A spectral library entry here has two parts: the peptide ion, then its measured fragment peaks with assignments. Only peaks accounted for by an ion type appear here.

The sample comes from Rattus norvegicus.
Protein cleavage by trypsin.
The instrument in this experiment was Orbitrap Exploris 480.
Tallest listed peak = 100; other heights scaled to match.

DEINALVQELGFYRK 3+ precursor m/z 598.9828
120.081 100 [F immonium]
129.102 20 [y(1)-H2O]
130.086 10 [y(1)-NH3]
136.076 18 [Y immonium]
147.113 10 [y(1)]
217.082 33 [a(2)]
245.077 39 [b(2)]
299.171 22 [internal INA]
670.366 16 [y(5)]
783.451 9 [y(6)]
912.491 12 [y(7)]
1040.553 24 [y(8)]
1139.618 13 [y(9)]
Posterior probability: 99%

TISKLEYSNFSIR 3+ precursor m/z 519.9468
120.081 100 [F immonium]
136.076 73 [Y immonium]
175.119 53 [y(1)]
187.144 94 [a(2)]
215.139 17 [b(2)]
288.204 13 [y(2)]
375.236 19 [y(3)]
522.304 14 [y(4)]
636.347 16 [y(5)]
723.377 17 [y(6)]
886.440 16 [y(7)]
1015.486 16 [y(8)]
1128.568 21 [y(9)]
Posterior probability: 99%

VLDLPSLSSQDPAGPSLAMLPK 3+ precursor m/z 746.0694
129.102 57 [y(1)-H2O]
147.113 17 [y(1)]
185.165 46 [a(2)]
213.160 25 [b(2)]
226.119 18 [internal PAG]
244.165 91 [y(2)]
280.165 25 [y(5)²⁺]
328.186 100 [b(3)]
357.249 14 [y(3)]
428.752 19 [y(8)²⁺]
441.268 14 [b(4)]
541.307 28 [y(11)²⁺]
625.354 13 [b(6)]
672.411 13 [y(6)]
856.493 26 [y(8)]
913.516 38 [y(9)]
984.558 15 [y(10)]
1081.605 42 [y(11)]
Posterior probability: 99%